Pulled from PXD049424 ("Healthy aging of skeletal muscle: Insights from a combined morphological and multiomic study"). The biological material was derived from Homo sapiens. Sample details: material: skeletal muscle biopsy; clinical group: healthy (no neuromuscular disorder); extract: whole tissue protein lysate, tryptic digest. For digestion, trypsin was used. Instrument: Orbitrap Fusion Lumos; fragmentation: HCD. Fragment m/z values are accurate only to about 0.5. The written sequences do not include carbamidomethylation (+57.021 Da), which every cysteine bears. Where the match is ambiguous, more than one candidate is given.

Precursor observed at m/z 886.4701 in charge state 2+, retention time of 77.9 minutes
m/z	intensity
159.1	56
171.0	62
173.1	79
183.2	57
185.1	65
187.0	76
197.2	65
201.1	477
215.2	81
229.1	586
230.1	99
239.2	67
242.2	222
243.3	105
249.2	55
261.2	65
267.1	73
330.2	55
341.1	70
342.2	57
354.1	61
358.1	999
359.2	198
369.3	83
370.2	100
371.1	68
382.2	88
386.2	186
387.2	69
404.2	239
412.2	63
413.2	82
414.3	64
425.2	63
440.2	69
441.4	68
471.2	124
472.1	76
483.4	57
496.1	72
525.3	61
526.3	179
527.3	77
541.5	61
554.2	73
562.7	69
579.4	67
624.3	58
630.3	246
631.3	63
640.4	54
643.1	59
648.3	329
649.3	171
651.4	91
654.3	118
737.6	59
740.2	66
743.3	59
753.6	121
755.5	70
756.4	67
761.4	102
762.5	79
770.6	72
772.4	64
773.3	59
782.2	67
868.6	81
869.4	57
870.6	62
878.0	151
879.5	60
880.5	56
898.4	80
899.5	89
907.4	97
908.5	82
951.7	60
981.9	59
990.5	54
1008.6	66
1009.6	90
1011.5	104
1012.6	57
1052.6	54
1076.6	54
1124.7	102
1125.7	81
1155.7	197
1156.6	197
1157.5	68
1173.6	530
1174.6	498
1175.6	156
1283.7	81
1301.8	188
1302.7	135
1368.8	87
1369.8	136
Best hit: DIEIKPSVELPFHTF
Reliability: 99%
Modified residues: none
Chemical formula: C84H126N18O24
Precursor mass error: +3.6 ppm
Intensity explained: 52%
Backbone bonds with an ion: 9 of 14
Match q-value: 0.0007
Protein: Titin (TTN, Q8WZ42)
Cleavage: one end was not made by the enzyme
Order taken from the database: D1-I2, S7-E9, P11-F12, T14-F15
Assigned peaks:
- 201.1: a2
- 229.1: b2
- 267.1: y2
- 330.2: a3
- 358.1: b3
- 359.2: b3 iso1
- 386.2: y3-H2O
- 387.2: y3-H2O iso1
- 404.2: y3
- 471.2: b4
- 630.3: y5-H2O
- 648.3: y5
- 649.3: y5 iso1
- 651.4: y11++
- 743.3: y6-H2O
- 753.6: b13++
- 755.5: a7
- 761.4: y6
- 772.4: y13++
- 1011.5: b9
- 1012.6: b9 iso1
- 1076.6: y9
- 1124.7: b10
- 1125.7: b10 iso1
- 1173.6: y10
- 1174.6: y10 iso1
- 1283.7: y11-H2O
- 1301.8: y11
- 1302.7: y11 iso1
- 1368.8: b12